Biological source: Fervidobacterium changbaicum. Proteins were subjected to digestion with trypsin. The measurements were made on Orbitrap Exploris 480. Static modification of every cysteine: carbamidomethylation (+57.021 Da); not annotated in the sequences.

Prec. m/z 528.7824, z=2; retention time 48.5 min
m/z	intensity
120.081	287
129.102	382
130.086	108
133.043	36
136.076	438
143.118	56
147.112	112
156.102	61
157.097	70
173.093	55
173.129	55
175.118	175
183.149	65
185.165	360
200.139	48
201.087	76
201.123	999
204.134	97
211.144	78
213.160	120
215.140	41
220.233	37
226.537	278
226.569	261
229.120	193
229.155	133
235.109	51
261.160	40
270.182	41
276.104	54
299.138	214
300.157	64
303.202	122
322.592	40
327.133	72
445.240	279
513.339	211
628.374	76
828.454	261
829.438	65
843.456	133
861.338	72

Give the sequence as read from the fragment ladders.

Neutral mass 1055.550 Da (precursor m/z 528.7824, 2+).

y ladder, read from the C-terminal end, beginning with water plus a proton (19.018):
y1 147.112: +128.094 = K
y2 204.134: +57.022 = G
y3 303.202: +99.068 = V
y5 513.339: +210.137 = possibly L/I + P
y6 628.374: +115.035 = D
y8 828.454: +200.080 = possibly A + E
MH+ minus the last y ion: 228.10 = possibly D + L/I, or E + V, or M + P, or N + N

Here is the b series, read from the N-terminus and starting from a proton (1.007):
b2 229.120: +228.113 = possibly D + L/I, or E + V, or M + P
b3 300.157: +71.037 = A

The complement of y 628.374 lies 129.03 from b 300.157: E

Partial sequence: {228.113}AED{210.137}VGK.

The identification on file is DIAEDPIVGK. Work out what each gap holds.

DI weighs 228.111, for the gap of 228.113.
PI weighs 210.137, for the gap of 210.137.
The whole peptide comes to 1055.550 Da, against 1055.550 measured.

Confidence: very strong, 99%
What each peak is:
201.12 a2
129.10 y1-H2O
828.45 y8
513.34 y5
229.12 b2
303.20 y3
147.11 y1
130.09 y1-NH3
204.13 y2
628.37 y6
300.16 b3
270.18 IVG internal